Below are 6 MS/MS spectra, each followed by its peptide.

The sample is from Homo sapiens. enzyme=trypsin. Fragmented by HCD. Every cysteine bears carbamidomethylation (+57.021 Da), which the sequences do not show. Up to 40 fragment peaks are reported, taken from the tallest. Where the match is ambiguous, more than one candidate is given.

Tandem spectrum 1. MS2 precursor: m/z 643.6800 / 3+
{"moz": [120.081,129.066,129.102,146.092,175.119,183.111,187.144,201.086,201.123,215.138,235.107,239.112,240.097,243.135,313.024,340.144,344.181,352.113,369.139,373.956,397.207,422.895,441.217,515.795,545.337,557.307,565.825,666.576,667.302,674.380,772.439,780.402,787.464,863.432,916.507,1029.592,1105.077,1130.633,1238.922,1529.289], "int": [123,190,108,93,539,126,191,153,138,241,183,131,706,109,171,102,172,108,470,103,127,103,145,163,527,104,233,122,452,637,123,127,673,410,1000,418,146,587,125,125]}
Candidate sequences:
1. QQEVEAITLELEELKR selected as M+1	probable
Modifications: none | Backbone bonds with an ion: 7 of 15 | Observed mass: 1928.018 Da (M+1 peak)
Fragment ions:
- 175.119: y_1
- 187.144: int(IT-CO)
- 201.086: int(EA)
- 215.138: int(IT)
- 239.112: b_2-H2O
- 240.097: b_2-NH3
- 243.135: int(LE)
- 344.181: int(TLE)
- 369.139: b_3-NH3
- 545.337: y_4
- 557.307: y_9-NH3++
- 565.825: y_9++
- 667.302: b_6-H2O
- 674.380: y_5
- 787.464: y_6
- 916.507: y_7
- 1029.592: y_8
- 1130.633: y_9

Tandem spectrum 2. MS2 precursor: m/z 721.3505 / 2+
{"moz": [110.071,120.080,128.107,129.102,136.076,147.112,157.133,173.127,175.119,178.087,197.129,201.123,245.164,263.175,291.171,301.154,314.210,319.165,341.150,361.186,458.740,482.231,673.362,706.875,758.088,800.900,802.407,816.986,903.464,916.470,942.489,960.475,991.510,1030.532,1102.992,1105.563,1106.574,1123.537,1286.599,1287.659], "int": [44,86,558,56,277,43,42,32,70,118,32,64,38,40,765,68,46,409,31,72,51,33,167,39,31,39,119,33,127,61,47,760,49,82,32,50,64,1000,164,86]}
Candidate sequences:
1. [+42.0106]-IYYGTEAQIGER	secure
Modifications: acetylation on the N-terminus | Backbone bonds with an ion: 8 of 11 | Observed mass: 1440.686 Da
Fragment ions:
- 128.107: a_1
- 136.076: immonium Y
- 175.119: y_1
- 291.171: a_2
- 301.154: b_2-H2O
- 319.165: b_2
- 361.186: y_3
- 482.231: b_3
- 673.362: y_6
- 802.407: y_7
- 903.464: y_8
- 960.475: y_9
- 1123.537: y_10
- 1286.599: y_11

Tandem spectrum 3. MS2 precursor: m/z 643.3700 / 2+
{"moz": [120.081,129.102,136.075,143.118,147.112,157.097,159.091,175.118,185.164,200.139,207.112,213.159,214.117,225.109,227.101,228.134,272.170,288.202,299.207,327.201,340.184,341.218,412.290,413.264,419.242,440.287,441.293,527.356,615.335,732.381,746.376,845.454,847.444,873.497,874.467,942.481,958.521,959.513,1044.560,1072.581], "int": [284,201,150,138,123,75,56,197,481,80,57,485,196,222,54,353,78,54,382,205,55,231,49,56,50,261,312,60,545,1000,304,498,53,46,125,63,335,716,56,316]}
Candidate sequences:
1. VLLNIGQQMLR selected as M+1	probable
Modifications: none | Backbone bonds with an ion: 7 of 10 | Observed mass: 1284.725 Da (M+1 peak)
Fragment ions:
- 175.118: y_1
- 185.164: a_2
- 200.139: int(LN-CO)
- 213.159: b_2
- 228.134: int(LN)
- 288.202: y_2
- 341.218: int(LLN)
- 412.290: a_4
- 419.242: y_3
- 440.287: b_4
- 732.381: y_6
- 845.454: y_7
- 942.481: y_8-NH3
- 959.513: y_8
- 1072.581: y_9

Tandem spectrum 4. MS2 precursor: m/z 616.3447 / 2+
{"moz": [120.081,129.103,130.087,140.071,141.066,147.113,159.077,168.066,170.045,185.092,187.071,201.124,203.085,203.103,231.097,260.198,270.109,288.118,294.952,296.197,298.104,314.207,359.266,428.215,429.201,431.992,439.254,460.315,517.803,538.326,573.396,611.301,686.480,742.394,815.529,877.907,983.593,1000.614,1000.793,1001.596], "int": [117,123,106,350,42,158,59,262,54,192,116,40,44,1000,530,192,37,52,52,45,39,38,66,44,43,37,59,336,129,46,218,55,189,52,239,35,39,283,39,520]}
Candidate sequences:
1. TEGQ[+0.9840]ELITVIK	secure
Modifications: deamidation on Q4 | Backbone bonds with an ion: 9 of 10 | Observed mass: 1230.675 Da
Fragment ions:
- 129.103: y_1-H2O
- 130.087: y_1-NH3
- 147.113: y_1
- 159.077: int(EG-CO)
- 187.071: int(EG)
- 201.124: int(TV)
- 203.103: a_2
- 231.097: b_2
- 260.198: y_2
- 270.109: b_3-H2O
- 288.118: b_3
- 296.197: int(ITV-H2O)
- 314.207: int(ITV)
- 359.266: y_3
- 429.201: int(GQ[+0.9840]EL)
- 460.315: y_4
- 573.396: y_5
- 686.480: y_6
- 815.529: y_7
- 983.593: y_9-H2O
- 1001.596: y_9

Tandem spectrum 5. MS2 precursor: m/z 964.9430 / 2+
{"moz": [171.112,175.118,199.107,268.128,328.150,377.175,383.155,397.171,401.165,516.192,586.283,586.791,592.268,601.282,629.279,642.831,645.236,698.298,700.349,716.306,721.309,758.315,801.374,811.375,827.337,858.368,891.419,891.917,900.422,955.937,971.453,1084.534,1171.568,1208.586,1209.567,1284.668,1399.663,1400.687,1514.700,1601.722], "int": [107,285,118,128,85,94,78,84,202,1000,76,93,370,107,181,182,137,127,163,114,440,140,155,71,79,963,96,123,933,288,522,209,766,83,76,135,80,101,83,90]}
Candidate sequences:
1. [+42.0106]-SPTSDDISLLHESQSDR	secure
Modifications: acetylation on the N-terminus | Backbone bonds with an ion: 13 of 16 | Observed mass: 1927.871 Da
Fragment ions:
- 175.118: y_1
- 199.107: a_2
- 328.150: b_3
- 377.175: y_3
- 397.171: b_4-H2O
- 401.165: int(PTSD)
- 516.192: int(PTSDD)
- 586.283: y_10++
- 586.791: y_10++ 13C
- 592.268: y_5
- 629.279: int(PTSDDI)
- 642.831: y_11++
- 645.236: b_6
- 700.349: y_12++
- 721.309: y_6
- 758.315: b_7
- 801.374: y_14++
- 811.375: b_15-H2O++
- 827.337: b_8-H2O
- 858.368: y_7
- 891.419: y_16-H2O++
- 891.917: y_16-NH3++
- 900.422: y_16++
- 955.937: prec-H2O++
- 971.453: y_8
- 1084.534: y_9
- 1171.568: y_10
- 1208.586: b_11
- 1284.668: y_11
- 1399.663: y_12
- 1514.700: y_13
- 1601.722: y_14

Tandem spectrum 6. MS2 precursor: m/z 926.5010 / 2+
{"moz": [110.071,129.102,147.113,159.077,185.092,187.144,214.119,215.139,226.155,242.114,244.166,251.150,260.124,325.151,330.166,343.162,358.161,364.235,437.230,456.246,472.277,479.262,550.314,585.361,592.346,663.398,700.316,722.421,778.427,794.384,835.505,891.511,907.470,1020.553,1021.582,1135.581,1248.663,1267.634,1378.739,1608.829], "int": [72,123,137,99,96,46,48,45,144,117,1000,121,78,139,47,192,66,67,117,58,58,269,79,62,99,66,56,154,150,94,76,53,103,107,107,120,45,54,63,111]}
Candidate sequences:
1. TGTTLDEIWLHILDPK	secure
Modifications: none | Backbone bonds with an ion: 10 of 15 | Observed mass: 1850.987 Da
Fragment ions:
- 110.071: immonium H
- 129.102: y_1-H2O
- 147.113: y_1
- 159.077: b_2
- 187.144: int(TL-CO)
- 215.139: int(TL)
- 226.155: y_2-H2O
- 242.114: b_3-H2O
- 244.166: y_2
- 251.150: int(LH)
- 260.124: b_3
- 330.166: int(TLD)
- 343.162: b_4-H2O
- 358.161: int(LDE)
- 364.235: int(LHI)
- 437.230: int(WLH)
- 456.246: b_5-H2O
- 472.277: y_4
- 479.262: int(HILD)
- 550.314: int(IWLH)
- 585.361: y_5
- 700.316: b_7-H2O
- 722.421: y_6
- 835.505: y_7
- 1021.582: y_8
- 1267.634: b_11
- 1378.739: y_11
- 1608.829: b_14